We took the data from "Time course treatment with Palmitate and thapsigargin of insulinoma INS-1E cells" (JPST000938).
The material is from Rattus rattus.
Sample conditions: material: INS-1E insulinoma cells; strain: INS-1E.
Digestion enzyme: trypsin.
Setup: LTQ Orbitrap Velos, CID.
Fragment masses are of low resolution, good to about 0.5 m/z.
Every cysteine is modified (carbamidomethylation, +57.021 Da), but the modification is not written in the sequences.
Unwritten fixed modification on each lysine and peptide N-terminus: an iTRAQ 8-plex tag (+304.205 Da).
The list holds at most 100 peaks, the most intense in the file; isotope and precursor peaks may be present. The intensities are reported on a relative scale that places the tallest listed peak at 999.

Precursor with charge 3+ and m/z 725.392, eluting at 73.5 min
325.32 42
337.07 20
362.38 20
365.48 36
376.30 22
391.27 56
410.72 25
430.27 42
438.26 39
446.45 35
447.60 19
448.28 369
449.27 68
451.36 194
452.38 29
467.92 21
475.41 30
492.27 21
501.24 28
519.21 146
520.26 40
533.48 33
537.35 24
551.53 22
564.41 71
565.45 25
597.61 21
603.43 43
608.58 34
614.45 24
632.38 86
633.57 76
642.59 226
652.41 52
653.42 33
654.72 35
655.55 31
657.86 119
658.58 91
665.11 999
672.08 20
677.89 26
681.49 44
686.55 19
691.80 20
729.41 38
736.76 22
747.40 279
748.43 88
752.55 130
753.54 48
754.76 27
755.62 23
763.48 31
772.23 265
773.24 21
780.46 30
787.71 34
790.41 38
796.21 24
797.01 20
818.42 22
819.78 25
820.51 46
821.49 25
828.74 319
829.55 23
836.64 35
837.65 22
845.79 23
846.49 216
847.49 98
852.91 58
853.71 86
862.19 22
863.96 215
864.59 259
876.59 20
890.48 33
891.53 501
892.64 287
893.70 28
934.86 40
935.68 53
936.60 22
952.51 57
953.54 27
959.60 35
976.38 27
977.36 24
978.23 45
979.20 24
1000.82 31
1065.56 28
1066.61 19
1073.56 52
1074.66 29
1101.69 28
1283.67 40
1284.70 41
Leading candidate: GLQCGAPLNLVDLAGSER [strong]
Mods: only the fixed ones | Chemical formula: C85[13C]7H156N27[15N]O30S | Monoisotopic mass: 2173.1468 Da | Matched intensity: 60% | Backbone bonds with an ion: 13 of 17 | Order not fixed by the main ion series: G1-L2, P7-L8, S16-R18
Peaks accounted for: y3 = 391.27 | y4-H2O = 430.27 | y4 = 448.28 | y4 13C = 449.27 | b2 = 475.41 | y5-H2O = 501.24 | y5 = 519.21 | y5 13C = 520.26 | y10²⁺ = 537.35 | b3 = 603.43 | y6 = 632.38 | y12²⁺ = 642.59 | b10²⁺ = 665.11 | y13²⁺ = 677.89 | y7-H2O = 729.41 | y7 = 747.40 | y7 13C = 748.43 | b4 = 763.48 | b12²⁺ = 772.23 | b5 = 820.51 | b5 13C = 821.49 | b13²⁺ = 828.74 | y8 = 846.49 | y8 13C = 847.49 | b14²⁺ = 863.96 | b6 = 891.53 | y9 = 959.60 | y10 = 1073.56 | y10 13C = 1074.66 | b8 = 1101.69 | y12 = 1283.67 | y12 13C = 1284.70